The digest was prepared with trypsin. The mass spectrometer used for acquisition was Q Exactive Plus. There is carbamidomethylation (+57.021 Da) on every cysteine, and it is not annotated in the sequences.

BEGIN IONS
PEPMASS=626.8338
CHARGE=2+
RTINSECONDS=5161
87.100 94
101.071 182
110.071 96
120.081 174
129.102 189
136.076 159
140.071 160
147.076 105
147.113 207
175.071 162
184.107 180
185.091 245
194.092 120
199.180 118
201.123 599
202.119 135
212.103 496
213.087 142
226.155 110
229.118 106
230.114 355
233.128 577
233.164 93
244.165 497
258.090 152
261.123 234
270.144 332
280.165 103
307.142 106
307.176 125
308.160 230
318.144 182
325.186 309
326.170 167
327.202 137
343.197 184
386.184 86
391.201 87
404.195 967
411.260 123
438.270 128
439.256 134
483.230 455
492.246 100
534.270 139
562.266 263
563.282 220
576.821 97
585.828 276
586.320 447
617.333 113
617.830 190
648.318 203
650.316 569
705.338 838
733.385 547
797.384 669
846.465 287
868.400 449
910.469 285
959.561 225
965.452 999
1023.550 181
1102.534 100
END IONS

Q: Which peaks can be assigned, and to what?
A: 147.11 is y1, 244.17 is y2, 391.20 is y3, 492.25 is y4, 563.28 is y5, 650.32 is y6, 797.38 is y7, 910.47 is y8, 1023.55 is y9, 230.11 is b2, 343.20 is b3, 129.10 is y1-H2O, 226.16 is y2-H2O, 327.20 is y3-CH4SO, 733.39 is y7-CH4SO, 846.47 is y8-CH4SO, 212.10 is b2-H2O, 213.09 is b2-NH3, 325.19 is b3-H2O, 326.17 is b3-NH3, 438.27 is b4-H2O, 439.26 is b4-NH3, 586.32 is b5-NH3, 101.07 is a1, 202.12 is a2, 617.83 is precursor-H2O^2, 120.08 is immonium F

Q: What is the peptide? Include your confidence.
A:
1. QTLLFSATM[Oxidation]PK | very strong